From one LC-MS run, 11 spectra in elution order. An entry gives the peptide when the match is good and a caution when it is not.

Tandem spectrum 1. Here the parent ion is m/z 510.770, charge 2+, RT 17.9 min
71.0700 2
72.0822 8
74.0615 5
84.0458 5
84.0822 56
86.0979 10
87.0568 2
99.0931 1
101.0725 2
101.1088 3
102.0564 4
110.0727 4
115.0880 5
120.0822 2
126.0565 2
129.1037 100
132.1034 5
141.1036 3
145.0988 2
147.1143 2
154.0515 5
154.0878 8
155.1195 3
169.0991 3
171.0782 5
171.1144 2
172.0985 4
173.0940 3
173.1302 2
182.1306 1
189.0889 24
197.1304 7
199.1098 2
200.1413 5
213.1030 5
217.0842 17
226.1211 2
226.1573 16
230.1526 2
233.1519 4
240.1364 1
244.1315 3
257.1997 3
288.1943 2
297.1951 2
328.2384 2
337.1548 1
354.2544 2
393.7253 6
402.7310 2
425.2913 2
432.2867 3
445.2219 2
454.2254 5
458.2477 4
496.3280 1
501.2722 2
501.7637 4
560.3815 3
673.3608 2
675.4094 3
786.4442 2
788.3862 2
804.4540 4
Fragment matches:
ion	m/z
y1	132.1034
y2	233.1519
y4	432.2867
y5	560.3815
y6	675.4094
y7	804.4540
y7 2+	402.7310
b2	217.0842
b7	788.3862
b8 2+	445.2219
y7-H2O	786.4442
y7-H2O 2+	393.7253
y8-H2O 2+	458.2477
a2	189.0889
precursor-H2O 2+	501.7637
internal KKA	328.2384
internal EDKK	501.2722
immonium T	74.0615
immonium E-H2O	84.0458
immonium K-NH3	84.0822
immonium L/I	86.0979
immonium K	101.1088
immonium E	102.0564
Top hit: SEEDKKATL
Match confidence: high
Molecular formula: C42H73N11O18
Precursor neutral mass: 1019.525 Da

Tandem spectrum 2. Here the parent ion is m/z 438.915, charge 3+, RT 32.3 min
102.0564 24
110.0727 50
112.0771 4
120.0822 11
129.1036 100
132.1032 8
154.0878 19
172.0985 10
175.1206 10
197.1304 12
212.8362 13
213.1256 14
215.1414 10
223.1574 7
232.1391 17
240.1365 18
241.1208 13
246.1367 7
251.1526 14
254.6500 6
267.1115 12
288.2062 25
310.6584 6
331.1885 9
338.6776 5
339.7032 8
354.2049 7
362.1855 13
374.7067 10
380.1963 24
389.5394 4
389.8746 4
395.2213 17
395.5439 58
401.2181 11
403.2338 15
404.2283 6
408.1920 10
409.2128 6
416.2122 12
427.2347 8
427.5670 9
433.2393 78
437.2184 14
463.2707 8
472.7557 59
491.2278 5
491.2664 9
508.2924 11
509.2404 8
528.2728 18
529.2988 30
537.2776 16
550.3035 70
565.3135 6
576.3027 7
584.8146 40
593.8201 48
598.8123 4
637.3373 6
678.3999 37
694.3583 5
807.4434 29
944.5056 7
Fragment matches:
ion	m/z
y1	132.1032
y2	288.2062
y3	403.2338
y4	550.3035
y5	678.3999
y5 2+	339.7032
y6	807.4434
y6 2+	404.2283
y7	944.5056
y7 2+	472.7557
y8 2+	529.2988
y9 2+	593.8201
b4	508.2924
b4 2+	254.6500
b5	637.3373
y5-NH3 2+	331.1885
y6-H2O 2+	395.2213
y9-H2O 2+	584.8146
b2-H2O	240.1365
b2-NH3	241.1208
b3-NH3	354.2049
b4-NH3	491.2664
b4-NH3 2+	246.1367
b5-NH3 2+	310.6584
b6-NH3 2+	374.7067
precursor-NH3 3+	433.2393
internal LH-CO	223.1574
internal LH	251.1526
internal HE	267.1115
internal ELH-H2O	362.1855
internal ELH	380.1963
internal ELHE	509.2404
immonium E	102.0564
immonium H	110.0727
immonium F	120.0822
Top hit: KELHEKFDRL
Match confidence: high
Molecular formula: C59H95N17O17
Precursor neutral mass: 1313.723 Da

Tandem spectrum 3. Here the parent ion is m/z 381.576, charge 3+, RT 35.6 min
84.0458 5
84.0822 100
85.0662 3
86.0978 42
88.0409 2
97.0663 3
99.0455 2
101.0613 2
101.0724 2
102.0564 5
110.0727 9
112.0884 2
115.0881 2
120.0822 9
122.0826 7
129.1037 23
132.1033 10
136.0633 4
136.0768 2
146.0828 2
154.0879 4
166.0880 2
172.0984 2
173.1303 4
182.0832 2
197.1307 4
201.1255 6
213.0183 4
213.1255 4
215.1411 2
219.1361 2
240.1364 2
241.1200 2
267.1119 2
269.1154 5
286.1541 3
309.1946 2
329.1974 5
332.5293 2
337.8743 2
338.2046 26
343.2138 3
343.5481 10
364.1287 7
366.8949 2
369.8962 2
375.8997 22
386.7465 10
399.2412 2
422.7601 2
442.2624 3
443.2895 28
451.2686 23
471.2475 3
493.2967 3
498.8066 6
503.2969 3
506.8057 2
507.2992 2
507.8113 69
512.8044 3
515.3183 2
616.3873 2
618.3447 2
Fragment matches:
ion	m/z
y1	132.1033
y2	219.1361
y4	503.2969
y5	616.3873
y6 2+	386.7465
y7 2+	443.2895
y8 2+	507.8113
y2-H2O	201.1255
y8-H2O 2+	498.8066
b2-H2O	240.1364
b2-NH3	241.1200
precursor-NH3 3+	375.8997
internal ELR	399.2412
immonium E-H2O	84.0458
immonium K-NH3	84.0822
immonium L/I	86.0978
immonium Q	101.0724
immonium E	102.0564
immonium R-NH3	112.0884
Top hit: KELRIQRSL
Match confidence: high
Molecular formula: C49H91N17O14
Precursor neutral mass: 1141.706 Da

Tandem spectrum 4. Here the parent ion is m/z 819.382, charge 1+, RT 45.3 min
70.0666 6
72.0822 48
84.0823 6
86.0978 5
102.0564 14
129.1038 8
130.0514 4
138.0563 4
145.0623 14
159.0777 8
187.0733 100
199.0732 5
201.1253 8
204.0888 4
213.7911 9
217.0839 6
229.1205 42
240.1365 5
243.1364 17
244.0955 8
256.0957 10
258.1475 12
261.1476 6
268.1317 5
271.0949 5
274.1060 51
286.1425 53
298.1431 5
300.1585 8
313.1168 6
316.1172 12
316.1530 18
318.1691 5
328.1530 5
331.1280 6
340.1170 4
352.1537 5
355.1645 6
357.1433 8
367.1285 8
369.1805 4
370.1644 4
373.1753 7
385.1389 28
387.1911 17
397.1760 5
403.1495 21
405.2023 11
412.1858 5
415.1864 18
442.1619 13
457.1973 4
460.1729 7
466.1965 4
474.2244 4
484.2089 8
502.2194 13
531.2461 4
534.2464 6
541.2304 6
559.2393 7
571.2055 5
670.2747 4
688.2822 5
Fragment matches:
ion	m/z
y2	261.1476
y3	318.1691
y4	405.2023
y5	534.2464
b2	187.0733
b3	286.1425
b4	415.1864
b5	502.2194
b6	559.2393
b7	688.2822
y2-H2O	243.1364
y3-H2O	300.1585
y4-H2O	387.1911
b4-H2O	397.1760
b5-H2O	484.2089
b6-H2O	541.2304
b7-H2O	670.2747
a2	159.0777
a3	258.1475
a5	474.2244
a6	531.2461
internal SG	145.0623
internal ES-H2O	199.0732
internal EV-CO	201.1253
internal ES	217.0839
internal EV	229.1205
internal ESG-H2O	256.0957
internal ESG	274.1060
internal VES-H2O	298.1431
internal VES	316.1530
internal VESG	373.1753
internal ESGE	403.1495
immonium V	72.0822
immonium L/I	86.0978
immonium E	102.0564
Top hit: GEVESGEL
Match confidence: high
Molecular formula: C33H54N8O16
Precursor neutral mass: 818.375 Da

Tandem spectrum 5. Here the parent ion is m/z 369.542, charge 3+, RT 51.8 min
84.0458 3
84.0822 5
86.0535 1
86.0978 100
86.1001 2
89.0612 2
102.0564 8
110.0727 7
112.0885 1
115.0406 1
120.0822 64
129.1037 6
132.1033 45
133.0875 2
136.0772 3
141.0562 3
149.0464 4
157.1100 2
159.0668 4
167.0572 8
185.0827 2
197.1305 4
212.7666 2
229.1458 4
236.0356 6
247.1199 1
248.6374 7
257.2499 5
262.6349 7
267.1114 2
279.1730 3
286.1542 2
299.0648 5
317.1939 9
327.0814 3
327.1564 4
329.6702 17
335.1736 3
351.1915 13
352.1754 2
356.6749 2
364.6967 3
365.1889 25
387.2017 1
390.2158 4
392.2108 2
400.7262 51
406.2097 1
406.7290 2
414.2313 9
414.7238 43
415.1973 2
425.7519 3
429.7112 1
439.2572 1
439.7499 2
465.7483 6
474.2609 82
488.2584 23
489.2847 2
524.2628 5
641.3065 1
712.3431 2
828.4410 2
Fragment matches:
ion	m/z
y1	132.1033
y2	279.1730
b2	286.1542
b3	415.1973
b5 2+	329.6702
b6 2+	365.1889
b7	828.4410
b7 2+	414.7238
b8 2+	488.2584
b5-NH3	641.3065
b6-NH3	712.3431
b6-NH3 2+	356.6749
b7-NH3 2+	406.2097
a3	387.2017
immonium E-H2O	84.0458
immonium L/I	86.0978
immonium E	102.0564
immonium R-NH3	112.0885
immonium F	120.0822
Top hit: REESRAVFL
Match confidence: high
Molecular formula: C48H79N15O15
Precursor neutral mass: 1105.604 Da

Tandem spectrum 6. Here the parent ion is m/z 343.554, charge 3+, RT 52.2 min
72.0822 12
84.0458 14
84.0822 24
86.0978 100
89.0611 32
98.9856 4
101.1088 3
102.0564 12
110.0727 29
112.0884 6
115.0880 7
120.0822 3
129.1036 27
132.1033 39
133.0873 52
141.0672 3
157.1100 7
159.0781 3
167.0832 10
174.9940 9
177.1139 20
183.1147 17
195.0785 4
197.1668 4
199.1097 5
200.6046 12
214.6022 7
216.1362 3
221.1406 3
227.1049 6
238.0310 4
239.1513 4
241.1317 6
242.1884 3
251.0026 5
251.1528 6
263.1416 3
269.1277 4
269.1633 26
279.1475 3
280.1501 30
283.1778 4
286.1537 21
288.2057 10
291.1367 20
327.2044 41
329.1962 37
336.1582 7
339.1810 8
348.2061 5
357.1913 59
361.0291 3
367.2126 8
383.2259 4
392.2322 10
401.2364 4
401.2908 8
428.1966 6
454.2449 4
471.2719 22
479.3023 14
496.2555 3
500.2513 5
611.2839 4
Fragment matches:
ion	m/z
y1	132.1033
b2	242.1884
a1	101.1088
immonium E-H2O	84.0458
immonium K-NH3	84.0822
immonium L/I	86.0978
immonium E	102.0564
Top hit: KLIKTSPEL
Match confidence: low
Other candidates: KLLIIDSNL (very low)
More than one peptide fits the precursor and some of the fragments.
Precursor neutral mass: 1027.640 Da

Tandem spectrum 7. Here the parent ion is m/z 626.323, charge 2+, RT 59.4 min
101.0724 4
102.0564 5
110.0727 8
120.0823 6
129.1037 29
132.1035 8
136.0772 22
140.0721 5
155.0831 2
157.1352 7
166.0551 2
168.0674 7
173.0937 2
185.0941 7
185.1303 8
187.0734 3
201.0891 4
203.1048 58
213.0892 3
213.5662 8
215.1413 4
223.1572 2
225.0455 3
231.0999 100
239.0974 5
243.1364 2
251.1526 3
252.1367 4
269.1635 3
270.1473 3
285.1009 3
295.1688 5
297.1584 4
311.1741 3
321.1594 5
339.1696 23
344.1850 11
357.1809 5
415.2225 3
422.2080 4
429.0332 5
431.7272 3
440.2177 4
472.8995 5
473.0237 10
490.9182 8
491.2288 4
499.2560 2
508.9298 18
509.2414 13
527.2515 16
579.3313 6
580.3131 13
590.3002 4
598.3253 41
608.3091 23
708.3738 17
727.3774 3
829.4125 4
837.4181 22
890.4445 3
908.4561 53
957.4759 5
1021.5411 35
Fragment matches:
ion	m/z
y1	132.1035
y2	295.1688
y4	579.3313
y5	708.3738
y6	837.4181
y7	908.4561
y8	1021.5411
b2	231.0999
b3	344.1850
b4	415.2225
b7	829.4125
b8	957.4759
y7-H2O	890.4445
b2-H2O	213.0892
a2	203.1048
internal IA-CO	157.1352
internal AE-CO	173.0937
internal IA	185.1303
internal AE	201.0891
internal EI-CO	215.1413
internal EI	243.1364
immonium Q	101.0724
immonium E	102.0564
immonium Y	136.0772
Top hit: TEIAEERQYL
Match confidence: high
Molecular formula: C54H86N14O20
Precursor neutral mass: 1250.631 Da

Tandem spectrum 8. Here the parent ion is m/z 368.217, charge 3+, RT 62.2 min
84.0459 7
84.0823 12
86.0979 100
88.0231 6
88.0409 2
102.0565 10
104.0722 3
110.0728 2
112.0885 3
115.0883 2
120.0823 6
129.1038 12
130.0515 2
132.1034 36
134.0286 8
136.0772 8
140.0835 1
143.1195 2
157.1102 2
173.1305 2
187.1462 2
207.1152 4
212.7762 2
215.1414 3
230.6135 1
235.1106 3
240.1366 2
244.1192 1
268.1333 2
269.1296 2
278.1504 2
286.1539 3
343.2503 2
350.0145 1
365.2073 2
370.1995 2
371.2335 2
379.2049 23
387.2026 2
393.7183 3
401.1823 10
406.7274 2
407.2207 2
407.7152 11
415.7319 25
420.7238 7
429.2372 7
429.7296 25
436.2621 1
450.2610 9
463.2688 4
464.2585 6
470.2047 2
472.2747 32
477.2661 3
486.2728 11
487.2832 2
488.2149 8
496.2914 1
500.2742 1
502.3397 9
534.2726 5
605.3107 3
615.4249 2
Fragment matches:
ion	m/z
y1	132.1034
y4	502.3397
y5	615.4249
b2	286.1539
b3	401.1823
b4	488.2149
b6 2+	379.2049
b7 2+	429.7296
b8 2+	486.2728
b2-NH3	269.1296
b4-H2O	470.2047
b6-H2O 2+	370.1995
b7-H2O 2+	420.7238
b8-H2O 2+	477.2661
internal TL-CO	187.1462
internal TL	215.1414
immonium E-H2O	84.0459
immonium L/I	86.0979
immonium D	88.0409
immonium E	102.0565
immonium R-NH3	112.0885
Top hit: REDSIRTLL
Match confidence: high
Molecular formula: C46H83N15O16
Precursor neutral mass: 1101.629 Da

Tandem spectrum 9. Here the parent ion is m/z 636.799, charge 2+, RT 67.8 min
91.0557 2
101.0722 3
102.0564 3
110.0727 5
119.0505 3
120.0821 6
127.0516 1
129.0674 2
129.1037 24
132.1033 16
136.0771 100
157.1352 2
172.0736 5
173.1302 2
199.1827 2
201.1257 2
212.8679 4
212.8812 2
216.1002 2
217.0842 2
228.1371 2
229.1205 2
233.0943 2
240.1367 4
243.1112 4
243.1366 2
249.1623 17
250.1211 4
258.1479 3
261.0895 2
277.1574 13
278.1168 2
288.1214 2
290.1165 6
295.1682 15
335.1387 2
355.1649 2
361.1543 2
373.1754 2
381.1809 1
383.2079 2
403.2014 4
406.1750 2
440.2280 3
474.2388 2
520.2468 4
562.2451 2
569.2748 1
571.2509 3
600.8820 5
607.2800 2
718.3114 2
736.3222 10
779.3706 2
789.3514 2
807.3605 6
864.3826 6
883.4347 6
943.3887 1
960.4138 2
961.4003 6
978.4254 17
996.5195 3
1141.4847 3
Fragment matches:
ion	m/z
y1	132.1033
y2	295.1682
b2	258.1479
b3	373.1754
b4	520.2468
b5	607.2800
b6	736.3222
b7	807.3605
b8	864.3826
b9	978.4254
b10	1141.4847
b10 2+	571.2509
y2-H2O	277.1574
b2-H2O	240.1367
b3-H2O	355.1649
b6-H2O	718.3114
b7-H2O	789.3514
b9-H2O	960.4138
b9-NH3	961.4003
b10-H2O 2+	562.2451
a7	779.3706
internal AG-CO	101.0722
internal AG	129.0674
internal GN	172.0736
internal SE	217.0842
internal AGN	243.1112
internal NY-CO	250.1211
internal NY	278.1168
internal SEA	288.1214
internal GNY	335.1387
internal AGNY	406.1750
immonium E	102.0564
immonium F	120.0821
immonium Y	136.0771
Top hit: KEDFSEAGNYL
Match confidence: high
Molecular formula: C56H81N13O21
Precursor neutral mass: 1271.583 Da

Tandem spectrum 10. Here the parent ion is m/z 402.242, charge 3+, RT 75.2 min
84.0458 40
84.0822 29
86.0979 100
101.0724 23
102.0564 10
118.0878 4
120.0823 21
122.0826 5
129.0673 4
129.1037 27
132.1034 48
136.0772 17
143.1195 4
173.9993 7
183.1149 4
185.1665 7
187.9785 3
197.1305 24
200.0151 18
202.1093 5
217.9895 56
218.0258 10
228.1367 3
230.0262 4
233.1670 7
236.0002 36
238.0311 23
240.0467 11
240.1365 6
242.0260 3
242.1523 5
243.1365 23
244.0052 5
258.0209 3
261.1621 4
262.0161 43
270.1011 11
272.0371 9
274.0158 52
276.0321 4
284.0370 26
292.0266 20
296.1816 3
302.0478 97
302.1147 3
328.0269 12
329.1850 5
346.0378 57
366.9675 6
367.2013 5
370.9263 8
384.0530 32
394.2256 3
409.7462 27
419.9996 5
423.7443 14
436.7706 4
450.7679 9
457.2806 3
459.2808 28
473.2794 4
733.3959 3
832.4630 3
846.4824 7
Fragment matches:
ion	m/z
y1	132.1034
b3	329.1850
b4	457.2806
b6	733.3959
b6 2+	367.2013
b7	846.4824
b7 2+	423.7443
b8 2+	473.2794
y2-H2O	242.1523
y2-NH3	243.1365
b2-H2O	240.1365
immonium E-H2O	84.0458
immonium K-NH3	84.0822
immonium L/I	86.0979
immonium Q	101.0724
immonium E	102.0564
immonium F	120.0823
Top hit: KEAKEFLVQL
Match confidence: high
Molecular formula: C56H93N13O16
Precursor neutral mass: 1203.704 Da

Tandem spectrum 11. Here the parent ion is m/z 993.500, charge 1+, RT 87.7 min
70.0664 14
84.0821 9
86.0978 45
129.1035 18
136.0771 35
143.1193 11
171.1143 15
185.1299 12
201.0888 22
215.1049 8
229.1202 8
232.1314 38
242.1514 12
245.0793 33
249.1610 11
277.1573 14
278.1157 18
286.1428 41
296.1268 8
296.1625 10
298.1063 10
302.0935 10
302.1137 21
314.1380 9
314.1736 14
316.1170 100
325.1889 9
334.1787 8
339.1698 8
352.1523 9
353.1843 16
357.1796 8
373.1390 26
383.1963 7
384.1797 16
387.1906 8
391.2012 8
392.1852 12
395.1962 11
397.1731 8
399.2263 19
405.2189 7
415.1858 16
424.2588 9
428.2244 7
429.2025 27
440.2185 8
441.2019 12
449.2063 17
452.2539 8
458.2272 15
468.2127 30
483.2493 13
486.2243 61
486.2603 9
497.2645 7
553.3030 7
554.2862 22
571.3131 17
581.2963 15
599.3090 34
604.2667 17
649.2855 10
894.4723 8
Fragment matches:
ion	m/z
y2	232.1314
y3	395.1962
b2	171.1143
b3	286.1428
b4	415.1858
b5	486.2243
b6	599.3090
b4-H2O	397.1731
b5-H2O	468.2127
b6-H2O	581.2963
a2	143.1193
a4	387.1906
a5	458.2272
a6	571.3131
internal EAL-H2O	296.1625
internal DEA-H2O	298.1063
internal EAL	314.1736
internal DEA	316.1170
internal LYN	391.2012
internal LDEA	429.2025
immonium L/I	86.0978
immonium Y	136.0771
Top hit: GLDEALYNV
Match confidence: fairly high
Other candidates: VGEEALYVN (very low)
More than one peptide fits the precursor and some of the fragments.
Molecular formula: C44H68N10O16
Precursor neutral mass: 992.493 Da

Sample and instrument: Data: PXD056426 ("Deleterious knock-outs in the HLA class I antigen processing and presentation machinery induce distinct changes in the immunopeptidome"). The origin of the sample is Homo sapiens. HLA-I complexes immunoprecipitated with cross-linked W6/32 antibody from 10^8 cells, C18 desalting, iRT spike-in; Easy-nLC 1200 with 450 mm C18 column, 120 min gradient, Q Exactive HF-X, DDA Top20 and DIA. Experimental condition: strain: HAP1; material: cultured cells; extract: HLA class I immunopeptides (W6/32 immunoprecipitation). Sample preparation did not include digestion with a protease. The technique used to fragment the peptides was HCD.